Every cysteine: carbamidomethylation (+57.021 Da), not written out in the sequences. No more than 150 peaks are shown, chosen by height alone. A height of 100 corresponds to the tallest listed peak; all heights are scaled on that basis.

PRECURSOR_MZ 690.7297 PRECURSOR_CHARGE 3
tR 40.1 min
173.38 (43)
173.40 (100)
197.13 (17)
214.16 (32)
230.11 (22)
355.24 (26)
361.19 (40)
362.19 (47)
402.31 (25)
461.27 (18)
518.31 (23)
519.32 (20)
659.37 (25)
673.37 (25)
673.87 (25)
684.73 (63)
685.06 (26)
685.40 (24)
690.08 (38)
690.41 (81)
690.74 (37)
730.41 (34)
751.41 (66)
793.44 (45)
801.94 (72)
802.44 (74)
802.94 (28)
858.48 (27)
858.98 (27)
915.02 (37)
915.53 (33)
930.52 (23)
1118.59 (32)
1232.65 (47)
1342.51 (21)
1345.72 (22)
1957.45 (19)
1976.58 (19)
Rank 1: QLLITGVLNTSSIAYHIAR - 99%
Chemical formula: C93H156N26O27
Calculated mass: 2069.1633 Da
Mass error: +1.9 ppm
Matched intensity: 59%
Cleavages seen: 10 of 18
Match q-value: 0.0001
Species: Ferrimicrobium acidiphilum
Order not fixed by the main ion series: Q1-L2, G6-V7, T10-S11, S12-I13, Y15-R19
Peak labels:
214.16 → a2
355.24 → b3
659.37 → y5
673.37 → y12 2+
673.87 → y12 2+ M+1
684.73 → parent-H2O 3+
685.06 → parent-H2O 3+ M+1
685.40 → parent-H2O 3+ M+2
730.41 → y6
751.41 → y14 2+
793.44 → y15-NH3 2+
801.94 → y15 2+
802.44 → y15 2+ M+1
802.94 → y15 2+ M+2
858.48 → y16 2+
858.98 → y16 2+ M+1
915.02 → y17 2+
915.53 → y17 2+ M+1
930.52 → y8
1118.59 → y10
1232.65 → y11
1345.72 → y12

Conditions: The biological source of the sample is Ferrimicrobium acidiphilum DSM 19497. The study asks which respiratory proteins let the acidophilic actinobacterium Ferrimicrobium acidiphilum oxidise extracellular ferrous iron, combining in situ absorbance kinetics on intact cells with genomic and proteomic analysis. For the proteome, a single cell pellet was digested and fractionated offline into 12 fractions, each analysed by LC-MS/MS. Recorded for this sample: run type: fraction series; strain: DSM 19497; material: cells; fraction: basic reverse phase fraction 06. Cleavage enzyme: trypsin. Instrument and fragmentation method: Orbitrap Fusion, HCD.